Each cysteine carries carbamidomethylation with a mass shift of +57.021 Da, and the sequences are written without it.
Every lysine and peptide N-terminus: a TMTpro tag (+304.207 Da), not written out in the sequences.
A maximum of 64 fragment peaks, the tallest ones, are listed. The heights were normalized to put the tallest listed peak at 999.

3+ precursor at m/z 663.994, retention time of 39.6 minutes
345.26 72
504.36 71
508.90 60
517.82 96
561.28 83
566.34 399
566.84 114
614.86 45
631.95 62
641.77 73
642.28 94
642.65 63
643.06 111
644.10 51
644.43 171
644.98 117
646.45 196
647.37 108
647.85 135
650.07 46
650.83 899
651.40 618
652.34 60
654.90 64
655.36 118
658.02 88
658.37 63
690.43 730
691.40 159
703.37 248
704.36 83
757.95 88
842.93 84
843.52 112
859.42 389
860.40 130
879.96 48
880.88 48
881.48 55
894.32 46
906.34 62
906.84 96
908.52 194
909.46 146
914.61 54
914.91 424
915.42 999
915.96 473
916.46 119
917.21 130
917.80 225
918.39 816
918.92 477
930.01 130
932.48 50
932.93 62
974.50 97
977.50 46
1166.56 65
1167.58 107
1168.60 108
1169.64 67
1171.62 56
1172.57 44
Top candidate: GAAGEP[+15.9949]GRDGVP[+15.9949]GGP[+15.9949]GMR, probability 65%; else GAAGEP[+15.9949]GRDGVP[+15.9949]GGPGM[+15.9949]R, probability 5%
Localization is not certain.
Assignments for the leading candidate: 345.26 = y3-H2O+, 504.36 = b3+, 508.90 = b8++, 561.28 = b4+, 644.43 = b11++, 650.83 = y13++, 658.02 = precursor-H2O+++, 690.43 = b5+, 691.40 = b5+ M+1, 703.37 = y7+, 704.36 = y7+ M+1, 757.95 = b14++, 842.93 = b16++, 859.42 = y9+, 908.52 = b17++, 974.50 = y10+, 1171.62 = b10-NH3+, 1172.57 = b10-NH3+ M+1

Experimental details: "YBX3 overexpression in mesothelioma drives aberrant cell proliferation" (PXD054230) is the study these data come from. Organism: Homo sapiens. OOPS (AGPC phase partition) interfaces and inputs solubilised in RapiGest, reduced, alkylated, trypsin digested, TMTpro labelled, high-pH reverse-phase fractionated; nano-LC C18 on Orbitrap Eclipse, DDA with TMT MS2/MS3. The sample: material: cultured cells; extract: OOPS interface (RNA-bound proteins); mixed conditions: mesothelioma patient-derived cell lines 7T, 8T, 13T and healthy primary control cells. The digesting enzyme was trypsin. For these spectra the fragmentation method was CID. The fragment scans are low resolution (about ±0.5 m/z).